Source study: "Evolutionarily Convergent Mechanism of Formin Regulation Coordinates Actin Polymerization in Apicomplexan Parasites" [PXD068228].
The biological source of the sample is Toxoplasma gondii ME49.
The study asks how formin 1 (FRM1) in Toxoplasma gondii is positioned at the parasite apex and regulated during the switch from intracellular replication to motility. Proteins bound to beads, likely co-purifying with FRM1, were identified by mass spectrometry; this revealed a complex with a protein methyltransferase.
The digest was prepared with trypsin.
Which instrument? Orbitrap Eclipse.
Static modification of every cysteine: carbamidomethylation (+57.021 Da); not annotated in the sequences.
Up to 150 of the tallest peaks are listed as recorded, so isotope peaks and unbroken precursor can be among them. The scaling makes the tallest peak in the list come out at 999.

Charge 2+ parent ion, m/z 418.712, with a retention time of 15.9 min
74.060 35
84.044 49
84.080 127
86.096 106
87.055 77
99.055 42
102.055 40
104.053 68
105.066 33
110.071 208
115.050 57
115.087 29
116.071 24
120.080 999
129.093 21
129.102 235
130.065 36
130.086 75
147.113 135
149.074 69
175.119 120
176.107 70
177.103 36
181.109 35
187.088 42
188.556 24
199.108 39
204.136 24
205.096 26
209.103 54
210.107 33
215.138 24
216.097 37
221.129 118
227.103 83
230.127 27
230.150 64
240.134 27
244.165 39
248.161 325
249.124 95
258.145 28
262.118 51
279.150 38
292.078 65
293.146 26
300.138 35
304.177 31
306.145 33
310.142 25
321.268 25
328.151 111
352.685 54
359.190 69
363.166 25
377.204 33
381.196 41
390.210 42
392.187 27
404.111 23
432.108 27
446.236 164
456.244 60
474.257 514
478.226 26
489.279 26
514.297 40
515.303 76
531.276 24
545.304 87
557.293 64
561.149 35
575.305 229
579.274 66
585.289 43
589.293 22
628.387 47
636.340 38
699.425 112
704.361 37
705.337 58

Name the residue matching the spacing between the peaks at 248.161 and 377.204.
The separation is 129.043, consistent with glutamate (E) at residue mass 129.043.

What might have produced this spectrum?
GGFTPETK
Posterior probability: 99%

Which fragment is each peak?
120.08 immonium F, 474.26 y4, 248.16 y2, 129.10 y1-H2O, 575.31 y5, 147.11 y1, 84.08 immonium K-NH3, 221.13 FT-CO internal, 328.15 TPE internal, 249.12 FT internal, 227.10 PE internal, 87.06 a2, 130.09 y1-NH3, 359.19 y3-H2O, 230.15 y2-H2O, 557.29 y5-H2O, 456.24 y4-H2O, 115.05 b2, 352.69 y6-H2O^2, 262.12 b3, 84.04 immonium E-H2O, 381.20 y7-H2O^2, 102.06 immonium E, 199.11 TP internal, 279.15 y5-H2O^2, 704.36 y6-H2O, 177.10 GF-CO internal, 74.06 immonium T, 377.20 y3, 306.15 GFT internal, 205.10 GF internal, 310.14 TPE-H2O internal, 363.17 b4

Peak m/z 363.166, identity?
The ion b4 gives the peak at m/z 363.166; it corresponds to the first 4 residues (GGFT), charge 1+.

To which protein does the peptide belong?
Transmembrane protein (TGME49_226580, S8G616), residues 243 to 250.

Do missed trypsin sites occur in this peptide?
None were missed.